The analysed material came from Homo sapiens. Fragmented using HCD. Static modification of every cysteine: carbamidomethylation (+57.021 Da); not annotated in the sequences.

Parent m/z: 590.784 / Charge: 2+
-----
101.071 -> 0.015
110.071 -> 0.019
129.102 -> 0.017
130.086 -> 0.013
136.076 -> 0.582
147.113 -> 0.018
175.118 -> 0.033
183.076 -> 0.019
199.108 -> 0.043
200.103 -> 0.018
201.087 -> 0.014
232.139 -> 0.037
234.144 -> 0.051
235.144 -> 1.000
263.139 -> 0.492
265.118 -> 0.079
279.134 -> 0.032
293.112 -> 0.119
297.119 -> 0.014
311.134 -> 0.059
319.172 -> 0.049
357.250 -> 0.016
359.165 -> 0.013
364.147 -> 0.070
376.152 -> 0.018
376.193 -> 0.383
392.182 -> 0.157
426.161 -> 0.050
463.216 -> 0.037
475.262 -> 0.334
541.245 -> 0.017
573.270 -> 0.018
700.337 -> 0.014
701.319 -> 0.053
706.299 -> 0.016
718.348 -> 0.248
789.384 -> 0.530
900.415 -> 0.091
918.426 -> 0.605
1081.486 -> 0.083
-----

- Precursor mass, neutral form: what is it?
  Mass (neutral) 1179.553 Da, computed as (m/z − 1.00728) × 2.

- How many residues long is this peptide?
  A total of 11 residues.

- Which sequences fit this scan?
  VYEAQDVGSGR
Reliability: 99%

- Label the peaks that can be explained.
  101.071: Imm-Q, 136.076: Imm-Y, 175.118: y_1+, 183.076: int(EA-H2O), 200.103: int(AQ), 201.087: int(EA), 232.139: y_2+, 235.144: a_2+, 263.139: b_2+, 265.118: int(YE-CO), 293.112: int(YE), 319.172: y_3+, 359.165: y_4-NH3+, 364.147: int(YEA), 376.193: y_4+, 392.182: b_3+, 463.216: b_4+, 475.262: y_5+, 541.245: y_10++, 573.270: b_5-H2O+, 700.337: y_7-H2O+, 701.319: y_7-NH3+, 706.299: b_6+, 718.348: y_7+, 789.384: y_8+, 900.415: y_9-H2O+, 918.426: y_9+, 1081.486: y_10+

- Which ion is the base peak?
  m/z: 235.144 | Ion: a_2+ | Description: the first 2 residues (VY), charge 1+, minus CO

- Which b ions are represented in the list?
  b2, b3, b4 and b6.